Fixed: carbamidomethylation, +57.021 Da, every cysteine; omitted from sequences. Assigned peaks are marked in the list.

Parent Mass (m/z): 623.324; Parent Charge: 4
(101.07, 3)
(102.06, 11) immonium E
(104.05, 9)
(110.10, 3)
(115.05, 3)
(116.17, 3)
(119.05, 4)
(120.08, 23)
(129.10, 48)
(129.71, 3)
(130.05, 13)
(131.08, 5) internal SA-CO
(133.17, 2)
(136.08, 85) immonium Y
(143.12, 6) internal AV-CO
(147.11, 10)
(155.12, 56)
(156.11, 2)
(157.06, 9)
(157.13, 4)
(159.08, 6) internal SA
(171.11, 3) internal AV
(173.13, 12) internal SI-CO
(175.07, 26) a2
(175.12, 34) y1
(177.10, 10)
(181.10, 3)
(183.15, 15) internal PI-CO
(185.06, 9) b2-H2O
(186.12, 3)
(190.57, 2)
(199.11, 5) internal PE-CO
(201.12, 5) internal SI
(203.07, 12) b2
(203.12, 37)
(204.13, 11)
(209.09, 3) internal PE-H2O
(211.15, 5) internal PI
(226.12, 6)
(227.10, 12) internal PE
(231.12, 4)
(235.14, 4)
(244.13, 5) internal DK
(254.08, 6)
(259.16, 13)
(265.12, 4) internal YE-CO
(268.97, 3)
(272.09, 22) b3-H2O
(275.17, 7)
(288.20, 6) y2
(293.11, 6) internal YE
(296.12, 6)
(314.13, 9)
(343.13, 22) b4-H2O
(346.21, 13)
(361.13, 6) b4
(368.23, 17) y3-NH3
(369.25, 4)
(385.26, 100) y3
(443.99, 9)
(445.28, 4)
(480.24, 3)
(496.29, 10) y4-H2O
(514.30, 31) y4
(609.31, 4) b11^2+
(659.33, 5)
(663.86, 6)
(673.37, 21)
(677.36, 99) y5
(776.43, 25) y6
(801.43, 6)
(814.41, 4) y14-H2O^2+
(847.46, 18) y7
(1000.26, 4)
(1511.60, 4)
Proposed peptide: DSSALDKKDEKPESIAVYEPIR [good, 90%]
Modifications: none
Share of listed intensity explained: 61%
Neutral mass: 2489.267 Da
Stretches of unproven order: D1-S2, S3-A4, L5-K11, P12-I15
Looks chimeric with: VMGFDNGDDNKPMVAAGK, 3+, precursor 622.62. Ions: y1 147.11, y2 204.13, b2 231.12, y3 275.17, y4 346.21, y5 445.28, y7 673.37

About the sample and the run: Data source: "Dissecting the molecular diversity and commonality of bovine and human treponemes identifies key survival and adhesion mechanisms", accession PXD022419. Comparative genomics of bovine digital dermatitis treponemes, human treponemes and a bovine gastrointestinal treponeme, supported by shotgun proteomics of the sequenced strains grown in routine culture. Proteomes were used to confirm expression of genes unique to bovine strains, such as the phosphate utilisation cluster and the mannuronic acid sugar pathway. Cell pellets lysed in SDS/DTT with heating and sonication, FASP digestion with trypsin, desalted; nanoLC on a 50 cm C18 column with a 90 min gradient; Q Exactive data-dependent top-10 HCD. Conditions of this sample: material: cell pellet. Digestion of the proteins employed trypsin. The peptides were measured on Q Exactive.